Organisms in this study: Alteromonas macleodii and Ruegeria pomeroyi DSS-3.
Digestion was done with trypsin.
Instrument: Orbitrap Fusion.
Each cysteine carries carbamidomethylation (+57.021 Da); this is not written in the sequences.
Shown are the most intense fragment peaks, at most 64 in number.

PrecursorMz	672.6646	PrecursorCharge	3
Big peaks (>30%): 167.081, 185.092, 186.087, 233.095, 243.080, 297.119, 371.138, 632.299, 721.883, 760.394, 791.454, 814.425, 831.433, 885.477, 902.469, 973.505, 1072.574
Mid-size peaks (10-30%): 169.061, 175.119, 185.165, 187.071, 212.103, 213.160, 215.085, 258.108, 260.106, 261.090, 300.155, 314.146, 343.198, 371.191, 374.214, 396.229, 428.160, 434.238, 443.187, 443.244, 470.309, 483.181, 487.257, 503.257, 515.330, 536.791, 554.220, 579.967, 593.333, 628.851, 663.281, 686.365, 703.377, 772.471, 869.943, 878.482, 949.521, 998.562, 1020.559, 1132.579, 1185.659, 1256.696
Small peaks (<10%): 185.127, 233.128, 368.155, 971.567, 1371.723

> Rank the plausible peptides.
- EMQGQADAIVAAAKEEAQR (99%)

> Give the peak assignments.
y9 = 973.51; y10 = 1072.57; y8 = 902.47; a2 = 233.10; b3-H2O = 371.14; y7 = 831.43; y14 2+ = 721.88; internal-QG = 186.09; y16 2+ = 814.43; b2-H2O = 243.08; y6 = 760.39; y5 = 632.30; y1 = 175.12; y10 2+ = 536.79; internal-ADA = 258.11; y13 2+ = 686.37; y11 = 1185.66; y9 2+ = 487.26; y12 2+ = 628.85; y3 = 374.21; y4 = 503.26; internal-MQ = 260.11; b4-H2O = 428.16; internal-ADAI = 371.19; y17-NH3 2+ = 869.94; y11 2+ = 593.33; internal-IV-CO = 185.17; internal-DAI = 300.16; y12 = 1256.70; b2 = 261.09; internal-AD = 187.07; internal-QGQ = 314.15; internal-IV = 213.16; y13 = 1371.72; internal-AI = 185.13
Likely co-fragmented peptide: SIRDQLTALAASPSHPVVR (3+), giving y4 = 470.31; y7 = 791.45; y8 = 878.48; b8 = 885.48; y9 = 949.52; b9 = 998.56; y10 = 1020.56